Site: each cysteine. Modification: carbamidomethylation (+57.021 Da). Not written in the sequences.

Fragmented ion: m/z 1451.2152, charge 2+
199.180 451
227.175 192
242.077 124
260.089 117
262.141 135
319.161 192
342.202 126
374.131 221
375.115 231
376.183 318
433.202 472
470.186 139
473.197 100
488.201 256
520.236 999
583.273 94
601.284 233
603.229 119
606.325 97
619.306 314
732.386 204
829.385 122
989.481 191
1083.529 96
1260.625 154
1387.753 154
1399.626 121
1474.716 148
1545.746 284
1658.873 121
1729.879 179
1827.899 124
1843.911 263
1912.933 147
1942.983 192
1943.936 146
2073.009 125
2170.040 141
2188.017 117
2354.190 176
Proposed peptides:
1. IIDGSDLDEVNALAVDRDGEALVSGGGDK with an M+1 precursor (50%)
2. IIDGSDLDEVN(deam)ALAVDRDGEALVSGGGDK (25%)
The extra dalton could be deamidation or an isotope peak.
Interpreted peaks under the best match:
y2 +DK 262.141
y3 +G 319.161
y4 +G 376.183
y5 +G 433.202
y6 +S 520.236
y7 +V 619.306
y8 +L 732.386
y11 +GEA 989.481
y13 +RD 1260.625
y15 +VD 1474.716
y16 +A 1545.746
y18 +AL 1729.879
y19 +N 1843.911
y20 +V 1942.983
b2 +II 227.175
b3 +D 342.202
b6 +GSD 601.284
b8 +LD 829.385
y22-NH3 2170.040
b6-H2O 583.273
a2 199.180
int(DGS-H2O) 242.077
int(DGS) 260.089
int(DGSD) 375.115

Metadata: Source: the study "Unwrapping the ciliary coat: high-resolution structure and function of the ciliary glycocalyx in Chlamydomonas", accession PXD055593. organism=Chlamydomonas reinhardtii. Recorded for this sample: strain: M32; genotype: wild type; material: isolated cilia. Digestion protease: trypsin. Tandem mass spectra were obtained on Q Exactive HF by means of HCD fragmentation.